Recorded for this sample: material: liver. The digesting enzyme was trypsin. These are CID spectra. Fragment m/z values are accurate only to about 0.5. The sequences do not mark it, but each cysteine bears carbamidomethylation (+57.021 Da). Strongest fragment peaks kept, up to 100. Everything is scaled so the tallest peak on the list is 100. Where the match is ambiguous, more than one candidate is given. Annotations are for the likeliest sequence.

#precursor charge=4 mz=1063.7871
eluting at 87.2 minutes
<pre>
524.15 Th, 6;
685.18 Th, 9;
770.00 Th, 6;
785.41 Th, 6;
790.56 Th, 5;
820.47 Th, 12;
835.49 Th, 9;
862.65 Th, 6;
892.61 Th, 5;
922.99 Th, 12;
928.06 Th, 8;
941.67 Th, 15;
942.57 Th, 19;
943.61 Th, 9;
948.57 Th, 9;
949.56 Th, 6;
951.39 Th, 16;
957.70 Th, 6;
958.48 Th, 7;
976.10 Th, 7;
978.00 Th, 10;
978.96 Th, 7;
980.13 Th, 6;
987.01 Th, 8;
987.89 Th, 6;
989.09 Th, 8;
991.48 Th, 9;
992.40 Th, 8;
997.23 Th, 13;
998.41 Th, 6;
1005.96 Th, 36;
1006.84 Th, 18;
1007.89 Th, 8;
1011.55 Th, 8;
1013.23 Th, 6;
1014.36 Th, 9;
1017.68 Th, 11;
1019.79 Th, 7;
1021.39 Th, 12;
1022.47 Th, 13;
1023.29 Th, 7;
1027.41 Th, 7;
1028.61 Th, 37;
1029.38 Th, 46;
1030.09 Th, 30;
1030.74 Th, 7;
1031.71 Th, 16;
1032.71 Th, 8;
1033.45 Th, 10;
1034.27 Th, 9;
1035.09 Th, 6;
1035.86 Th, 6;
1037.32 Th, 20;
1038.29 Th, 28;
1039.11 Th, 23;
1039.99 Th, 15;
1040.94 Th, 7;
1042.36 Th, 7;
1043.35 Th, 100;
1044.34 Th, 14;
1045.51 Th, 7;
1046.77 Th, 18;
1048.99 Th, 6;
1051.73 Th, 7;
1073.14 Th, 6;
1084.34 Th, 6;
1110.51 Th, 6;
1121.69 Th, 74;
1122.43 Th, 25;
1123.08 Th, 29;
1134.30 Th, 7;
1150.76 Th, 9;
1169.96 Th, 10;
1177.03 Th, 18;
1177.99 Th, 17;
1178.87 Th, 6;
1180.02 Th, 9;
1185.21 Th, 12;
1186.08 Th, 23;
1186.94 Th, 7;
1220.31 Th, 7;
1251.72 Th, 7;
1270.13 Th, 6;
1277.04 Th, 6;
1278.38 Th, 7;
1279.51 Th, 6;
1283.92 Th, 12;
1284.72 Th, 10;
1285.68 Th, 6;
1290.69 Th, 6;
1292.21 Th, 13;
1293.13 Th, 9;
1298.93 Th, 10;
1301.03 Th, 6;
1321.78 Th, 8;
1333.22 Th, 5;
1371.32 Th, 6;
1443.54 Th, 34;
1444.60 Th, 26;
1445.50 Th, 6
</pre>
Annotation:
| m/z | ion |
|---|---|
| 991.48 | y(19)++ |
| 1073.14 | y(20)++ |
| 1121.69 | y(21)++ |
| 1186.08 | y(22)++ |
| 1292.21 | y(24)++ |
| 1150.76 | y(32)+++ |
| 1031.71 | b(9)+ |
| 835.49 | b(15)++ |
| 1005.96 | b(18)++ |
| 1180.02 | b(21)++ |
| 1251.72 | b(23)++ |
| 1033.45 | y(9)-NH3+ |
| 1032.71 | b(9)+ M+1 |
Proposed sequence: RALEAFDLDPAQWGVNVQPYSGSPANLAAYTALLQPHDR [90%]
PTMs: none
Formula: C191H287N53O58
Monoisotopic mass: 4251.1138 Da
Cleavages seen: 9 of 38